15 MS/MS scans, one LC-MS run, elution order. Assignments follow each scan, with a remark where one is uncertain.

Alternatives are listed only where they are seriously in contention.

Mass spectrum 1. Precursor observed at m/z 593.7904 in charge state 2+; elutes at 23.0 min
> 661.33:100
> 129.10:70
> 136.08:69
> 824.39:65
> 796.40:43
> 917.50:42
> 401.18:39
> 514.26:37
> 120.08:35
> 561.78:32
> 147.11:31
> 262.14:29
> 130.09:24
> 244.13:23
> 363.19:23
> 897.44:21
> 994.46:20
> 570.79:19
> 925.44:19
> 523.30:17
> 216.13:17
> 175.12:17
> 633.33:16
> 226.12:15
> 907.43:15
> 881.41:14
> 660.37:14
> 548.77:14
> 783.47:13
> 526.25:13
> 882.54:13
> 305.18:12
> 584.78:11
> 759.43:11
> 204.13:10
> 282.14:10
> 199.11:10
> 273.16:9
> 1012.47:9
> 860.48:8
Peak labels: {"y1+ +K": 147.11, "y2+ +S(+27.99)": 262.14, "y3+ +T": 363.19, "y4+ +Y": 526.25, "b3+ +RED": 401.18, "b4+ +I": 514.26, "b5+ +F": 661.33, "b6+ +Y": 824.39, "b7+ +T": 925.44, "y1-H2O+": 129.10, "y1-NH3+": 130.09, "y2-H2O+": 244.13, "b7-H2O+": 907.43, "a5+": 633.33, "a6+": 796.40, "a7+": 897.44, "p-H2O++": 584.78, "imm. F": 120.08, "imm. Y": 136.08}
Candidates:
1. REDIFYTS(+27.99)K	90%
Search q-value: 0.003
Observed mass: 1185.566 Da

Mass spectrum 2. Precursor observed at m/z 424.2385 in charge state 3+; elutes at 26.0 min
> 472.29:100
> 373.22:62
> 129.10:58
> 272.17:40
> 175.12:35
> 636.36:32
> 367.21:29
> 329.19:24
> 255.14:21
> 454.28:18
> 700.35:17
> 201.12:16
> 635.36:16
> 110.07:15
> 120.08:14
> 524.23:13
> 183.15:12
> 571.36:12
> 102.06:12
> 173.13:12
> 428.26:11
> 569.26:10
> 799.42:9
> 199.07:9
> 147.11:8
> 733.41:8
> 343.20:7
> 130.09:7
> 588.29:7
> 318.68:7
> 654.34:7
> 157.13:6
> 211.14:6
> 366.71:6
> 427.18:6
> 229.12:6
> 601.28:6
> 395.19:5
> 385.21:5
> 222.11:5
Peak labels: {"y1+ +R": 175.12, "y2+ +P": 272.17, "y3+ +T": 373.22, "y4+ +V": 472.29, "y5+ +V": 571.36, "b3+ +VKD": 343.20, "b6+ +IS(+27.99)E": 700.35, "b7+ +V": 799.42, "y2-NH3+": 255.14, "y4-H2O+": 454.28, "b2-NH3+": 211.14, "int VT-CO": 173.13, "int VT": 201.12, "int DI": 229.12, "imm. E": 102.06}
Candidates:
1. VKDIS(+27.99)EVVTPR	80%
Observed mass: 1269.694 Da

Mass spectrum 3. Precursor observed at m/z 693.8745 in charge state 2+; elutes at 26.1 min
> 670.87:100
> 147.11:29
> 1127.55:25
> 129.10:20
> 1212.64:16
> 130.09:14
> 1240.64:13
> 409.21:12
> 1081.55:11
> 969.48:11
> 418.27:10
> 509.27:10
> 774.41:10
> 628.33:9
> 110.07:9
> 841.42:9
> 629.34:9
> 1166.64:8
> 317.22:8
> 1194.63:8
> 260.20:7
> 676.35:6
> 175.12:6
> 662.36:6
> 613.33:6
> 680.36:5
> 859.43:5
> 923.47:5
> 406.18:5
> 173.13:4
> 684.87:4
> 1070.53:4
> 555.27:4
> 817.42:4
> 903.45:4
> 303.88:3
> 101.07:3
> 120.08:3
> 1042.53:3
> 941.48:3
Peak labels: {"y1+ +K": 147.11, "y2+ +I": 260.20, "y3+ +G": 317.22, "y4+ +T": 418.27, "y7+ +PMQ": 774.41, "y8+ +E": 903.45, "b5+": 613.33, "b7+ +PM": 841.42, "b8+ +Q": 969.48, "b9+ +T": 1070.53, "b10+ +G": 1127.55, "b11+ +I": 1240.64, "y1-H2O+": 129.10, "y1-NH3+": 130.09, "y9-NH3+": 1042.53, "y11-H2O++": 628.33, "b10-H2O++": 555.27, "a8+": 941.48, "a11+": 1212.64, "p-H2O++": 684.87, "imm. Q": 101.07}
Candidates:
1. IS(+27.99)VREPMQTGIK	60%
2. (+27.99)-ISVREPMQTGIK	30%
These differ only in where the modification sits.
Observed mass: 1385.734 Da

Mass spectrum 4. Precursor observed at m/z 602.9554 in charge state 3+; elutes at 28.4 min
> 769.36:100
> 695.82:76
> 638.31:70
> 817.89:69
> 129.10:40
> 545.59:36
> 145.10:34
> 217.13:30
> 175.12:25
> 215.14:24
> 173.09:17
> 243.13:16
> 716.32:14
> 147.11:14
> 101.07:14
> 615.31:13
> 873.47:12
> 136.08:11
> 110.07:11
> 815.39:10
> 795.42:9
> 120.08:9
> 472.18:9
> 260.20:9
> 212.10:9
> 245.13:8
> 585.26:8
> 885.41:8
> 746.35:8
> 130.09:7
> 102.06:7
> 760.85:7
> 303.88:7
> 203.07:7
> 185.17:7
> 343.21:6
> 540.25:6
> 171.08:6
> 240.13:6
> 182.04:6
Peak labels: {"y1+ +R": 175.12, "y7+": 885.41, "y10++ +SRF": 638.31, "y11++ +D": 695.82, "y12++ +F": 769.36, "y13++ +P": 817.89, "y13+++": 545.59, "b2+ +TA": 173.09, "y12-NH3++": 760.85, "a2+": 145.10, "int DS": 203.07, "int PN": 212.10, "int PF-CO": 217.13, "int PF": 245.13, "imm. Q": 101.07, "imm. F": 120.08}
Candidates:
1. TAPFDSRFPNQNQT(+27.99)R	35%
Observed mass: 1805.844 Da

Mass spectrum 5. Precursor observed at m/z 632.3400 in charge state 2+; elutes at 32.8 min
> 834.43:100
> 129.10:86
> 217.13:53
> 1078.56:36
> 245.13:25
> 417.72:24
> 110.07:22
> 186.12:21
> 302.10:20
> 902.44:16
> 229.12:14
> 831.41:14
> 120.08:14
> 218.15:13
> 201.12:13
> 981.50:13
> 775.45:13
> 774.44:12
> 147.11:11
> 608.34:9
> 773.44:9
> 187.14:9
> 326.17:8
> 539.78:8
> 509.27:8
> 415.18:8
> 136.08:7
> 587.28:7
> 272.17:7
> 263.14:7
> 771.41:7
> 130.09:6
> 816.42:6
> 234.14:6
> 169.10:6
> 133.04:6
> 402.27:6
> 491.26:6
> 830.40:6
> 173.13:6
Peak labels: {"y1+ +K": 147.11, "y4+ +AW(+3.99)T": 509.27, "y5+ +V": 608.34, "y7+ +PE": 834.43, "y7++": 417.72, "y8+ +F": 981.50, "y8++": 491.26, "y9+ +P": 1078.56, "y9++": 539.78, "b2+ +GK": 186.12, "y1-H2O+": 129.10, "y1-NH3+": 130.09, "y7-H2O+": 816.42, "b2-NH3+": 169.10, "int EV-CO": 201.12, "int PF-CO": 217.13, "int EV": 229.12, "int PF": 245.13, "int PEV": 326.17, "int PEVAW(+3.99)": 587.28, "imm. F": 120.08}
Candidates:
1. GKPFPEVAW(+3.99)TK	75%
Observed mass: 1262.665 Da

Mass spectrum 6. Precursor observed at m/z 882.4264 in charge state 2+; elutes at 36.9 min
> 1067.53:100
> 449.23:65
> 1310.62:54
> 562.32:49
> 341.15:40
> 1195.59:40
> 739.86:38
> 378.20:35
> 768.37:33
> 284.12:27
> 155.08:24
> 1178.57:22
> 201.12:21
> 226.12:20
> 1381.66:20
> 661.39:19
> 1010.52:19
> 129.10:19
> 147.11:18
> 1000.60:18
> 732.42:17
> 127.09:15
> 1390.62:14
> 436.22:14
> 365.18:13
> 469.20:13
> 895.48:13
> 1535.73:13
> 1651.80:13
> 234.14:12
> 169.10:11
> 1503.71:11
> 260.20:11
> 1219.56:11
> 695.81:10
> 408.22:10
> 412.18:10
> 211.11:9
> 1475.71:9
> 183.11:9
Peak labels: {"y1+ +K": 147.11, "y2+ +S": 234.14, "y4+ +GS": 378.20, "y5+ +A": 449.23, "y6+ +I": 562.32, "y7+ +V": 661.39, "y8+ +A": 732.42, "y9+ +Y": 895.48, "y10+ +S(+27.99)": 1010.52, "y11+ +G": 1067.53, "y12+ +Q": 1195.59, "y13+ +D": 1310.62, "y14+ +A": 1381.66, "y15++ +P": 739.86, "y16+ +G": 1535.73, "y16++": 768.37, "y1-H2O+": 129.10, "y12-NH3+": 1178.57, "b2-H2O+": 211.11, "b4-H2O+": 365.18, "b5-H2O+": 436.22, "a2+": 201.12, "int GP-CO": 127.09, "int GP": 155.08, "int PA": 169.10, "int GPA": 226.12, "int PAD": 284.12, "int GPAD": 341.15, "int PADQ": 412.18, "int PADQG": 469.20}
Candidates:
1. EVGPADQGS(+27.99)YAVIAGSSK	90%
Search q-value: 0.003
Observed mass: 1762.838 Da

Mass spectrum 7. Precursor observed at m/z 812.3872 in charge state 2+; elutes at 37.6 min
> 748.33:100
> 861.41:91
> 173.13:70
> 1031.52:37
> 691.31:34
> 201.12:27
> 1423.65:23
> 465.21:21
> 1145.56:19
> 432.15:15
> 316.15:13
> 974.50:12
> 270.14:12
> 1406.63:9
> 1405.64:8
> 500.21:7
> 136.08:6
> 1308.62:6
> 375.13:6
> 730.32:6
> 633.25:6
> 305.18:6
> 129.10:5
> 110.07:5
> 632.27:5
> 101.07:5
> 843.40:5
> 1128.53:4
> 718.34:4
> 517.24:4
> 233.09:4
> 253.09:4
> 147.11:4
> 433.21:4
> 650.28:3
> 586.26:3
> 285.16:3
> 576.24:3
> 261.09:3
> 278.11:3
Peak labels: {"y1+ +K": 147.11, "y3+ +GT": 305.18, "y4+ +C(+57.02)": 465.21, "y6+ +PE": 691.31, "y7+ +G": 748.33, "y8+ +L": 861.41, "y9+ +I": 974.50, "y10+ +G": 1031.52, "y11+ +N": 1145.56, "y12+ +Y": 1308.62, "y13+ +S(+27.99)": 1423.65, "b2+ +TV": 201.12, "b3+ +S(+27.99)": 316.15, "b6+ +YNG": 650.28, "y1-H2O+": 129.10, "y7-H2O+": 730.32, "y8-H2O+": 843.40, "y11-NH3+": 1128.53, "y13-H2O+": 1405.64, "y13-NH3+": 1406.63, "b6-H2O+": 632.27, "b6-NH3+": 633.25, "a2+": 173.13, "int YN": 278.11, "int NGI": 285.16, "imm. Y": 136.08}
Candidates:
1. TVS(+27.99)YNGILGPEC(+57.02)GTK	90%
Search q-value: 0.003
Observed mass: 1622.760 Da

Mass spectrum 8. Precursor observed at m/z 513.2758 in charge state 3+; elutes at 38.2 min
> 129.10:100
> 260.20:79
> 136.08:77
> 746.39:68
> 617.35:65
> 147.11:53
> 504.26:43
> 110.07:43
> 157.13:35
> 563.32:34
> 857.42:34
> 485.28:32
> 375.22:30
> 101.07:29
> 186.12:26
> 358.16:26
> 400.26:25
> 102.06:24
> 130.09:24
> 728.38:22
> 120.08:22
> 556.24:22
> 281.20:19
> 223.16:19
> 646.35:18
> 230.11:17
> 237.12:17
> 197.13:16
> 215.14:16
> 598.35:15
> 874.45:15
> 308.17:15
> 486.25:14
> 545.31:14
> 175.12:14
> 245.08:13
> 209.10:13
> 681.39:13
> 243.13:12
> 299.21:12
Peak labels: {"y1+ +K": 147.11, "y2+ +L": 260.20, "y3+ +D": 375.22, "y4+ +E": 504.26, "y5+ +L": 617.35, "y6+ +Q(+0.98)": 746.39, "y7+ +Q": 874.45, "b2+ +GK": 186.12, "b3+ +L": 299.21, "b4+ +T": 400.26, "b5+ +Y": 563.32, "y1-H2O+": 129.10, "y1-NH3+": 130.09, "y4-H2O+": 486.25, "y6-H2O+": 728.38, "y7-NH3+": 857.42, "b3-H2O+": 281.20, "b5-H2O+": 545.31, "b6-H2O+": 646.35, "int LT-H2O": 197.13, "int LT": 215.14, "int TQ": 230.11, "int Q(+0.98)L": 243.13, "int ED": 245.08, "int LED": 358.16, "imm. Q": 101.07, "imm. E": 102.06, "imm. Y": 136.08}
Candidates:
1. GKLTYTQQ(+0.98)LEDLK	98%
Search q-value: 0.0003
Observed mass: 1536.806 Da

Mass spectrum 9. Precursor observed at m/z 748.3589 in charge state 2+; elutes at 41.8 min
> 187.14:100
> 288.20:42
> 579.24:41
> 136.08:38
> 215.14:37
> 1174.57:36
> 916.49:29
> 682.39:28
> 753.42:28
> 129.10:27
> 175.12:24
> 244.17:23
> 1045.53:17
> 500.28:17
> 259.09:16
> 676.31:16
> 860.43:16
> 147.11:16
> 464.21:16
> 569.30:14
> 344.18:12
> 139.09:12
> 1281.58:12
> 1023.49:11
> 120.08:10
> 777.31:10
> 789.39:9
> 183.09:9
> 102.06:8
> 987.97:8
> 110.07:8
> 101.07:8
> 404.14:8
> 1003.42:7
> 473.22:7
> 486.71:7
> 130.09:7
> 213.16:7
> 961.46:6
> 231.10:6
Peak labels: {"y1+ +R": 175.12, "y2+ +L": 288.20, "y5+ +C(+57.02)P(+15.99)D": 676.31, "y6+ +I": 789.39, "y7+ +A": 860.43, "y8+ +Y": 1023.49, "y10+ +EE": 1281.58, "b2+ +TI": 215.14, "b3+ +E": 344.18, "b4+ +E": 473.22, "a2+": 187.14, "int EE-CO": 231.10, "int EE": 259.09, "imm. E": 102.06, "imm. Y": 136.08}
Candidates:
1. TIEEYAIC(+57.02)P(+15.99)DLR	70%
Observed mass: 1494.703 Da

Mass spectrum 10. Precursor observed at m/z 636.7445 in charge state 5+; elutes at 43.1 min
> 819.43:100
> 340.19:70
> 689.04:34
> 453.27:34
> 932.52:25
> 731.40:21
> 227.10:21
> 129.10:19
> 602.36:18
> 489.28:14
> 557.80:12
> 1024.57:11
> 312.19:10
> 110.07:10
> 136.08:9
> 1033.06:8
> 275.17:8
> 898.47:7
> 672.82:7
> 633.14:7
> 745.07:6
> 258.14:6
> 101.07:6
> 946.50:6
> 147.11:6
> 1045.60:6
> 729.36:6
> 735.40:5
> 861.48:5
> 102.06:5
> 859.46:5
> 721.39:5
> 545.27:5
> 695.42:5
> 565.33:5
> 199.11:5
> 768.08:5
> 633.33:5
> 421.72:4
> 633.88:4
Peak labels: {"y1+ +K": 147.11, "y4+ +ERG": 489.28, "y5+ +I": 602.36, "y6+ +E": 731.40, "y7+ +Q": 859.46, "y8+ +S": 946.50, "y10++ +PA": 557.80, "y12++ +DD": 672.82, "y13++ +L": 729.36, "b6+": 695.42, "b9+ +LSE": 1024.57, "b15++": 861.48, "b18++ +LDD": 1033.06, "b18+++": 689.04, "b19+++ +P": 721.39, "b20+++ +A": 745.07, "y1-H2O+": 129.10, "y7-NH3++": 421.72, "p-NH3^5": 633.14, "int PLT": 312.19, "imm. Q": 101.07, "imm. E": 102.06, "imm. H": 110.07, "imm. Y": 136.08}
Candidates:
1. LNRPLTLSEKIVYGHLDDPASQEIERGK isolated at M+1	90%
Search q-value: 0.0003
Observed mass: 3178.686 Da (M+1 peak)

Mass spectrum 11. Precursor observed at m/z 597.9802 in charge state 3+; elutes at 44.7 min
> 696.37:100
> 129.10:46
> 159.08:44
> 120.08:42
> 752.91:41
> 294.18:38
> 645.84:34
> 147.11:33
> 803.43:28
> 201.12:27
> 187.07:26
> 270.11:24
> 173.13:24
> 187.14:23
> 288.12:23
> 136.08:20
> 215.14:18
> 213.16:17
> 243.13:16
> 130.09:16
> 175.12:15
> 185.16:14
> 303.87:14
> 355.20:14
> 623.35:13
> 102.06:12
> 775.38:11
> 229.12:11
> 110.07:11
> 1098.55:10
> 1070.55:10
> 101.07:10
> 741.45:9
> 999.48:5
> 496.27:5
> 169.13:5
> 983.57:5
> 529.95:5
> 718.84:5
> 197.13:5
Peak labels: {"y1+ +K": 147.11, "y2+ +F": 294.18, "y3++ +V": 197.13, "y8++": 496.27, "y11++ +ALD": 645.84, "y12++ +T": 696.37, "y13++ +L": 752.91, "y14++ +T": 803.43, "b2+ +DA": 187.07, "b3+ +T": 288.12, "y1-H2O+": 129.10, "y1-NH3+": 130.09, "b3-H2O+": 270.11, "a2+": 159.08, "int TL-CO": 187.14, "int LD-CO": 201.12, "int TL": 215.14, "int LD": 229.12, "imm. Q": 101.07, "imm. F": 120.08}
Candidates:
1. DATLTALDRGQQ(+0.98)QVFK	35%
2. DATLTALDRGQQQ(+0.98)VFK	35%
3. DATLTALDRGQ(+0.98)QQVFK	25%
These differ only in where the modification sits.
Observed mass: 1790.919 Da

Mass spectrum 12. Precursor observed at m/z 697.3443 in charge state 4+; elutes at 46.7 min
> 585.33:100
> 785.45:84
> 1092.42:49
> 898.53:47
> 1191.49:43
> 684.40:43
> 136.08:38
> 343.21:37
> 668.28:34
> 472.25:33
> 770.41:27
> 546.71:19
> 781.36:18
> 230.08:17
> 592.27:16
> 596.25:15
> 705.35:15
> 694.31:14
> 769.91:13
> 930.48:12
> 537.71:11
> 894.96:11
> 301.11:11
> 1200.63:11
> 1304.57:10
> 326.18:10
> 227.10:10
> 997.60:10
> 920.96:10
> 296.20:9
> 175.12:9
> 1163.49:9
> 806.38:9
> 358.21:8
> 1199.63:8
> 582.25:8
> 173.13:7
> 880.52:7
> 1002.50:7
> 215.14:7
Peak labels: {"y1+ +R": 175.12, "y5+": 592.27, "y6+ +I": 705.35, "b15++": 806.38}
Candidates:
1. VAM(+15.99)KHPSAVTAC(+57.02)NLDLENLITDSNR isolated at M+1	45%
2. VAM(+15.99)KHPSAVTAC(+57.02)NLDLEN(+0.98)LITDSNR	5%
The 1 Da shift has two readings: isotope or deamidation.
Observed mass: 2785.348 Da (M+1 peak)

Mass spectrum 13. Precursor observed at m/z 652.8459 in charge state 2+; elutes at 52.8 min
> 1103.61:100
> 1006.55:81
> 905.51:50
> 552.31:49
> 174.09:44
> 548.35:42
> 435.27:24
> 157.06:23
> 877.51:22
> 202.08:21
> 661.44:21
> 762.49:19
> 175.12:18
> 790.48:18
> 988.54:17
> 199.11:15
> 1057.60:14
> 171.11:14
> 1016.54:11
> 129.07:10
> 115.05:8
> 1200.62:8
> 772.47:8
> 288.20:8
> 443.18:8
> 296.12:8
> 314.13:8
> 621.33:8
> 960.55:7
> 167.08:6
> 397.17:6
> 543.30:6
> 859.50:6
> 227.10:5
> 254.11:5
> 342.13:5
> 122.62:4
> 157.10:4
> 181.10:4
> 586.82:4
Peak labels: {"y1+ +R": 175.12, "y2+ +I": 288.20, "y3+ +F": 435.27, "y4+ +L": 548.35, "y5+ +I": 661.44, "y6+ +T": 762.49, "y7+ +D": 877.51, "y8+ +T(+27.99)": 1006.55, "y9+ +P": 1103.61, "y9++": 552.31, "b2+ +NS": 202.08, "y7-H2O+": 859.50, "y8-H2O+": 988.54, "y9-H2O++": 543.30, "y10-H2O++": 586.82, "a2+": 174.09, "int PT(+27.99)-CO": 199.11, "int PT(+27.99)": 227.10, "int SPT(+27.99)-H2O": 296.12, "int SPT(+27.99)": 314.13, "int PT(+27.99)D": 342.13, "int PT(+27.99)DT": 443.18}
Candidates:
1. NSPT(+27.99)DTILFIR	65%
2. NSPTDT(+27.99)ILFIR	25%
These differ only in where the modification sits.
Observed mass: 1303.677 Da

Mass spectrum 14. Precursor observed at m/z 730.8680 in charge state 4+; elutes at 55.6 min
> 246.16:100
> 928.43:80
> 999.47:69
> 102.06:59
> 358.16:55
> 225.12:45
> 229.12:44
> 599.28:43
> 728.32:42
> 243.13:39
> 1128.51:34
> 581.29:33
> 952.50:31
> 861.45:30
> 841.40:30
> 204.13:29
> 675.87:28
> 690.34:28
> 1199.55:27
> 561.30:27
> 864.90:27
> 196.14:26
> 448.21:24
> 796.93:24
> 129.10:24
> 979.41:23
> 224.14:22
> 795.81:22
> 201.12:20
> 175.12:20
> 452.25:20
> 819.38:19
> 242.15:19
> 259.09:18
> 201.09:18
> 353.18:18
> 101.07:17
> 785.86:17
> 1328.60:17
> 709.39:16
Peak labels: {"y2+ +GK": 204.13, "y5+ +HEE": 599.28, "y6+ +E": 728.32, "y7+ +L": 841.40, "y8+ +S": 928.43, "y9+ +A": 999.47, "y10+ +E": 1128.51, "y11+ +A": 1199.55, "y12+ +E": 1328.60, "y14++ +LE": 785.86, "y16++ +SA": 864.90, "b2+ +QL": 242.15, "b12++": 675.87, "b14++ +LE": 796.93, "b15++ +E": 861.45, "y1-H2O+": 129.10, "b2-H2O+": 224.14, "b2-NH3+": 225.12, "b3-H2O+": 353.18, "b4-H2O+": 452.25, "b5-H2O+": 581.29, "b6-H2O+": 709.39, "a1+": 101.07, "int EA": 201.09, "int SL": 201.12, "int EV": 229.12, "int LE": 243.13, "int EE": 259.09, "int EVE": 358.16, "imm. E": 102.06}
Candidates:
1. QLEVEKLE(-18.01)LQSALEEAEASLEHEEGK	30%
2. QLE(-18.01)VEKLELQSALEEAEASLEHEEGK	25%
3. QLEVE(-18.01)KLELQSALEEAEASLEHEEGK	20%
These differ only in where the modification sits.
Observed mass: 2919.443 Da

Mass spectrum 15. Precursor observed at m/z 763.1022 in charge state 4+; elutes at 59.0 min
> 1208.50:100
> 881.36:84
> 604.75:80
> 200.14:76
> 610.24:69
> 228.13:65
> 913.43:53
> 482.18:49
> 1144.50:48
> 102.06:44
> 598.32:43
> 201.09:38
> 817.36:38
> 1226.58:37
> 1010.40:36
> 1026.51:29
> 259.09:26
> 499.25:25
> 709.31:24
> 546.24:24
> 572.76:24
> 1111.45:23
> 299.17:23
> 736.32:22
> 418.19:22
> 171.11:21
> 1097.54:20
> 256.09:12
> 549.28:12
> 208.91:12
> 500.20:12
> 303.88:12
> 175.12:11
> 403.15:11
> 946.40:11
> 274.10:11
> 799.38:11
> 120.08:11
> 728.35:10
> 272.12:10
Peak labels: {"y1+ +R": 175.12, "y3+ +C(+57.02)M(+15.99)": 482.18, "y4+ +Q": 610.24, "y5+ +V": 709.31, "y7+ +GD": 881.36, "y8+ +E": 1010.40, "y9+ +T": 1111.45, "y10+ +P": 1208.50, "y10++": 604.75, "b2+ +NL": 228.13, "b3+ +A": 299.17, "b5+ +EA": 499.25, "b6+ +V": 598.32, "b9+ +AED": 913.43, "b10+ +L": 1026.51, "b11+ +A": 1097.54, "b12+ +E": 1226.58, "y3-CH4SO+": 418.19, "y4-CH4SO+": 546.24, "y7-CH4SO+": 817.36, "y8-CH4SO+": 946.40, "y10-CH4SO+": 1144.50, "y10-CH4SO++": 572.76, "a2+": 200.14, "int AV": 171.11, "int AE": 201.09, "int GSE-H2O": 256.09, "int EE": 259.09, "int AEA": 272.12, "int GSE": 274.10, "int GSEE": 403.15, "int PTEGD": 500.20, "imm. E": 102.06}
Candidates:
1. NLAEAVAEDLAEVLGSEEPTEGDVQC(+57.02)M(+15.99)R isolated at M+1	99%
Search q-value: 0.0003
Observed mass: 3048.380 Da (M+1 peak)

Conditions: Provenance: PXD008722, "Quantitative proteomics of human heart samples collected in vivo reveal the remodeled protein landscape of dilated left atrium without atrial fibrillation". The sample comes from Homo sapiens. Deep label-free proteomics of cardiac biopsies taken during mitral valve surgery from patients with mitral valve regurgitation and dilated left atrium but no atrial fibrillation, comparing right atrium, left atrium and left ventricle. These runs cover only right atrial biopsies from three individuals, each pre-fractionated into 12 high-pH fractions. Recorded for this sample: material: right atrium biopsy; clinical group: mitral valve regurgitation; fraction: 1. Protease for the digest: trypsin. Instrument and fragmentation method: Q Exactive, HCD.